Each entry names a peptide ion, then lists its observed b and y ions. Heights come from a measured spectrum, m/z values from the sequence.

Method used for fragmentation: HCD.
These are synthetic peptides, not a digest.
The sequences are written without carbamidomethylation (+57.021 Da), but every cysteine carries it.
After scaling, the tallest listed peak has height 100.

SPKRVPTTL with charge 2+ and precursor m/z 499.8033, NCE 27
132.102   10% y(1)
185.092   15% b(2)
233.150   35% y(2)
284.682   1% b(5)^2
313.187   4% b(3)
333.208   7% b(6)^2
334.197   4% y(3)
383.732   45% b(7)^2
407.761   51% y(7)^2
431.250   30% y(4)
434.256   100% b(8)^2
456.287   60% y(8)^2
469.288   21% b(4)
530.318   8% y(5)
568.357   34% b(5)
665.409   4% b(6)
686.420   13% y(6)
766.457   11% b(7)
814.515   18% y(7)
867.505   4% b(8)
911.567   2% y(8)

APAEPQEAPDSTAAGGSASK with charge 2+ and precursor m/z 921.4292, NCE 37
147.113   10% y(1)
169.097   84% b(2)
234.145   24% y(2)
240.134   60% b(3)
305.182   14% y(3)
369.177   55% b(4)
392.214   12% y(4)
449.235   18% y(5)
506.257   54% y(6)
524.749   6% y(12)^2
560.267   2% y(13)^2
577.294   44% y(7)
594.288   4% b(6)
624.789   2% y(14)^2
648.331   26% y(8)
723.331   11% b(7)
737.344   10% y(16)^2
749.379   13% y(9)
794.368   10% b(8)
836.411   38% y(10)
951.438   11% y(11)
1006.448   2% b(10)
1048.491   100% y(12)
1119.528   34% y(13)
1194.527   1% b(12)
1248.570   17% y(14)
1376.629   3% y(15)
1473.682   34% y(16)
1602.724   1% y(17)

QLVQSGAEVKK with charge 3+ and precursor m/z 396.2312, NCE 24
147.113   25% y(1)
187.642   6% y(3)^2
242.150   13% b(2)
252.163   8% y(4)^2
275.208   19% y(2)
287.682   19% y(5)^2
316.192   46% y(6)^2
341.218   18% b(3)
359.708   100% y(7)^2
374.276   27% y(3)
423.738   76% y(8)^2
473.272   98% y(9)^2
503.319   44% y(4)
520.790   6% b(10)^2
574.356   39% y(5)
631.377   40% y(6)
718.409   78% y(7)
846.468   16% y(8)

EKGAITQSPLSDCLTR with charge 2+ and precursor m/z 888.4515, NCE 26
386.203   14% b(4)
499.287   20% b(5)
549.281   12% y(4)
728.394   23% b(7)
759.883   13% y(14)^2
815.426   21% b(8)
823.930   12% y(15)^2
961.477   95% y(8)
1048.509   65% y(9)
1176.568   42% y(10)
1277.615   100% y(11)
1390.699   19% y(12)

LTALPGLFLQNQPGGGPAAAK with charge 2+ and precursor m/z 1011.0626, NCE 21
147.113   2% y(1)
215.139   5% b(2)
218.150   6% y(2)
286.176   45% b(3)
289.187   5% y(3)
360.224   1% y(4)
399.260   26% b(4)
457.277   4% y(5)
496.313   2% b(5)
514.298   3% y(6)
553.334   3% b(6)
571.320   2% y(7)
628.341   2% y(8)
666.419   10% b(7)
725.394   36% y(9)
811.936   100% y(17)^2
813.487   9% b(8)
853.453   5% y(10)
868.478   18% y(18)^2
903.997   6% y(19)^2
926.571   6% b(9)
967.496   9% y(11)
1054.630   4% b(10)
1095.554   9% y(12)
1168.672   3% b(11)
1208.638   9% y(13)
1296.731   13% b(12)
1355.707   11% y(14)
1450.805   1% b(14)
1468.791   1% y(15)
1507.827   1% b(15)
1525.812   2% y(16)
1564.848   1% b(16)
1622.865   25% y(17)
1732.938   1% b(18)
1803.975   1% b(19)

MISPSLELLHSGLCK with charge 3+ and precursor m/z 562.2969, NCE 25
147.113   2% y(1)
245.132   15% b(2)
307.143   1% y(2)
332.164   5% b(3)
464.258   1% y(8)^2
477.249   1% y(4)
528.779   1% y(9)^2
564.281   3% y(5)
585.321   1% y(10)^2
628.837   5% y(11)^2
629.333   1% b(6)
677.363   36% y(12)^2
701.340   4% y(6)
720.879   100% y(13)^2
777.421   12% y(14)^2
814.424   3% y(7)
927.508   2% y(8)
1056.551   2% y(9)
1169.635   1% y(10)
1256.667   1% y(11)

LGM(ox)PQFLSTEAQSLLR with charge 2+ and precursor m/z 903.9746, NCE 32
171.113   13% b(2)
175.119   12% y(1)
288.203   7% y(2)
318.148   33% b(3)
401.287   4% y(3)
415.201   2% b(4)
488.319   11% y(4)
543.260   8% b(5)
616.378   9% y(5)
687.415   24% y(6)
690.328   10% b(6)
696.878   2% y(12)^2
745.404   53% y(13)^2
803.412   5% b(7)
816.457   17% y(7)
818.922   4% y(14)^2
890.444   1% b(8)
917.505   32% y(8)
1004.537   100% y(9)
1117.621   67% y(10)
1264.690   65% y(11)
1392.748   9% y(12)
1489.801   72% y(13)

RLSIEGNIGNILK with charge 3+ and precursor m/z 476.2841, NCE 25
147.113   9% y(1)
260.197   9% y(2)
270.192   3% b(2)
300.179   4% b(5)^2
328.690   2% b(6)^2
329.218   6% y(6)^2
357.224   19% b(3)
373.281   3% y(3)
385.711   3% b(7)^2
414.751   1% y(8)^2
442.253   4% b(8)^2
470.309   49% b(4)
470.764   1% b(9)^2
487.324   6% y(4)
527.786   1% b(10)^2
544.345   100% y(5)
584.328   2% b(11)^2
599.351   27% b(5)
656.373   19% b(6)
657.429   18% y(6)
770.416   62% b(7)
828.494   12% y(8)
883.500   1% b(8)
940.521   8% b(9)
957.536   2% y(9)
1054.564   1% b(10)
1167.648   1% b(11)

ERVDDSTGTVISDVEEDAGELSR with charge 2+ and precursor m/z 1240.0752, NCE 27
175.119   14% y(1)
375.235   11% y(3)
500.246   45% b(4)
615.273   98% b(5)
632.336   100% y(6)
876.406   8% y(8)
1104.517   50% y(10)
1173.575   9% b(11)
1175.554   29% y(22)^2
1375.634   37% b(13)
1419.660   8% y(13)
1847.814   32% b(17)
1864.877   41% y(18)
1979.904   11% y(19)

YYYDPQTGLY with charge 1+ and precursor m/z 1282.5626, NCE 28
182.081   1% y(1)
295.165   1% y(2)
327.134   9% b(2)
453.234   9% y(4)
490.197   2% b(3)
581.293   3% y(5)
605.224   16% b(4)
678.346   100% y(6)
702.277   3% b(5)
793.373   10% y(7)
830.336   13% b(6)
931.383   17% b(7)
956.436   3% y(8)
988.405   12% b(8)
1101.489   21% b(9)
1119.499   1% y(9)

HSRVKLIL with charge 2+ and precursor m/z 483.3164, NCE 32
132.102   24% y(1)
225.098   5% b(2)
245.186   15% y(2)
304.685   15% b(5)^2
361.227   54% b(6)^2
417.769   100% b(7)^2
608.363   23% b(5)
721.447   44% b(6)
828.567   20% y(7)
834.531   6% b(7)

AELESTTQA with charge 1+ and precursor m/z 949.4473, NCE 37
201.087   100% b(2)
218.114   11% y(2)
314.171   33% b(3)
319.161   6% y(3)
443.214   10% b(4)
530.246   2% b(5)